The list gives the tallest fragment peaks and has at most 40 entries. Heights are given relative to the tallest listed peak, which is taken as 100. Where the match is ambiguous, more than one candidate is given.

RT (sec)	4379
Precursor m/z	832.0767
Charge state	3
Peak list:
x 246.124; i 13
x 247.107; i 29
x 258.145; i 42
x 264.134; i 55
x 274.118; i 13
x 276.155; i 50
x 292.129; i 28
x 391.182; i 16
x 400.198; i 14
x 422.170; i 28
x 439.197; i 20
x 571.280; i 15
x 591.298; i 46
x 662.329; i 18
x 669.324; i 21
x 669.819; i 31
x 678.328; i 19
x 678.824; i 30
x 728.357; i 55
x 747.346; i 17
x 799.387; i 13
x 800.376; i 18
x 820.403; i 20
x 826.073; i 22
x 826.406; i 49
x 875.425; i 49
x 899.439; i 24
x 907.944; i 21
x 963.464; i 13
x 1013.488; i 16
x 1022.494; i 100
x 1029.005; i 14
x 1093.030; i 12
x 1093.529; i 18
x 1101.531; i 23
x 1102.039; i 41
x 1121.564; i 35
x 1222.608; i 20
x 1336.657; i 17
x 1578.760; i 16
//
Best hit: QYFLQHVNQNTVFFHSLDEK - 99%
Mods: none
Chemical formula: C115H164N30O33
Bond coverage: 13 of 19
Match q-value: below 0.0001
Source protein: Ribonucleoside-diphosphate reductase (Pden_4377, A1BA97)
Protein positions: 39-58
Organism: Paracoccus denitrificans
Measured neutral mass: 2493.208 Da
Order not fixed by the main ion series: Q1-Y2, L4-Q5, H6-V7, N8-Q9, S16-L17, E19-K20
Peaks accounted for: 258.145 -> y2-H2O; 264.134 -> a2; 274.118 -> b2-H2O; 276.155 -> y2; 292.129 -> b2; 391.182 -> y3; 400.198 -> b6-H2O^2; 422.170 -> b3-NH3; 439.197 -> b3; 571.280 -> b9-NH3^2; 591.298 -> y5; 662.329 -> b5-H2O; 678.328 -> b11-H2O^2; 678.824 -> b11-NH3^2; 728.357 -> y6; 799.387 -> b6-H2O; 800.376 -> b6-NH3; 826.073 -> p-H2O^3; 826.406 -> p-NH3^3; 875.425 -> y7; 899.439 -> b7-NH3; 907.944 -> y15^2; 963.464 -> y16-NH3^2; 1013.488 -> b8-NH3; 1022.494 -> y8; 1093.529 -> y18-NH3^2; 1101.531 -> b18-NH3^2; 1102.039 -> b18-NH3^2 isotope; 1121.564 -> y9; 1222.608 -> y10; 1336.657 -> y11; 1578.760 -> y13

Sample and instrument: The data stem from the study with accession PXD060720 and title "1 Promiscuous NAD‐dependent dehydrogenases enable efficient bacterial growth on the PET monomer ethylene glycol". Organism of origin: Paracoccus denitrificans SD1. The sample: material: cells. Protease used: trypsin. The instrument in this experiment was Orbitrap Exploris 480; ions were fragmented by HCD.